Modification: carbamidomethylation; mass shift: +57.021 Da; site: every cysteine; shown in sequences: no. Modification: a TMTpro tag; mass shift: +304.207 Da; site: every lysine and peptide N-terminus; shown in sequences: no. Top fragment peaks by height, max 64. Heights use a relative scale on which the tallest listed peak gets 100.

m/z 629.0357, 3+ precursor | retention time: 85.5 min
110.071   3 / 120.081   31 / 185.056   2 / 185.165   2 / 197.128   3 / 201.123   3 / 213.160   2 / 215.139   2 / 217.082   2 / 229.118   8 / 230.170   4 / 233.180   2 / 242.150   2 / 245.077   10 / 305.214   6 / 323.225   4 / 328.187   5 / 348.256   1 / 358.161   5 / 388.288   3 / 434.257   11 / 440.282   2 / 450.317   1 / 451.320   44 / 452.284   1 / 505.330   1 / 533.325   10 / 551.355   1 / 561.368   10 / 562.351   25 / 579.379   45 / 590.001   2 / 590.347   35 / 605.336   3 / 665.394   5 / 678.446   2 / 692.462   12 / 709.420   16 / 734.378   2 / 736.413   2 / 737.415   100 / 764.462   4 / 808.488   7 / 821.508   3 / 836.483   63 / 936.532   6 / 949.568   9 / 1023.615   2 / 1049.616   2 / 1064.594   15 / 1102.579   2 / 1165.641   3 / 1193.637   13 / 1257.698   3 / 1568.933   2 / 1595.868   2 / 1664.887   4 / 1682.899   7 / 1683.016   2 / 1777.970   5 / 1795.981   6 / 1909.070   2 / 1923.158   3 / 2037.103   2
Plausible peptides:
- EVGFVLDEIQK | high, 99%
Mods: only the fixed ones; Formula: C74[13C]14H143N15[15N]4O25; Bond coverage: 10 of 10; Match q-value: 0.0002; Precursor neutral mass: 1884.085 Da
Fragment matches:
110.071   3 ? / 120.081   31 F immonium / 185.056   2 ? / 185.165   2 int(VL-CO) / 197.128   3 ? / 201.123   3 int(LD-CO) / 213.160   2 int(VL) / 215.139   2 ? / 217.082   2 int(DE-CO) / 229.118   8 int(LD) / 230.170   4 ? / 233.180   2 ? / 242.150   2 int(IQ) / 245.077   10 int(DE) / 305.214   6 tag ion / 323.225   4 ? / 328.187   5 int(VLD) / 348.256   1 ? / 358.161   5 int(LDE) / 388.288   3 ? / 434.257   11 b1 / 440.282   2 ? / 450.317   1 ? / 451.320   44 y1 / 452.284   1 ? / 505.330   1 a2 / 533.325   10 b2 / 551.355   1 ? / 561.368   10 y2-H2O / 562.351   25 a3 / 579.379   45 y2 / 590.001   2 ? / 590.347   35 b3 / 605.336   3 ? / 665.394   5 ? / 678.446   2 ? / 692.462   12 y3 / 709.420   16 a4 / 734.378   2 ? / 736.413   2 ? / 737.415   100 b4 / 764.462   4 ? / 808.488   7 a5 / 821.508   3 y4 / 836.483   63 b5 / 936.532   6 y5 / 949.568   9 b6 / 1023.615   2 ? / 1049.616   2 y6 / 1064.594   15 b7 / 1102.579   2 ? / 1165.641   3 a8 / 1193.637   13 b8 / 1257.698   3 ? / 1568.933   2 ? / 1595.868   2 ? / 1664.887   4 ? / 1682.899   7 ? / 1683.016   2 ? / 1777.970   5 ? / 1795.981   6 ? / 1909.070   2 ? / 1923.158   3 ? / 2037.103   2 ?

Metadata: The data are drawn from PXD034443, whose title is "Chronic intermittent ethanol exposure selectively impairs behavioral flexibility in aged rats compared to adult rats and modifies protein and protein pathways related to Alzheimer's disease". Species of origin: Rattus norvegicus. The sample: material: hippocampus; time: young adult (8 weeks old at start); tmt mix: ethanol gavage and water gavage rats; fraction: 24. Proteins were cut into peptides with trypsin. Analysis was carried out on Q Exactive HF.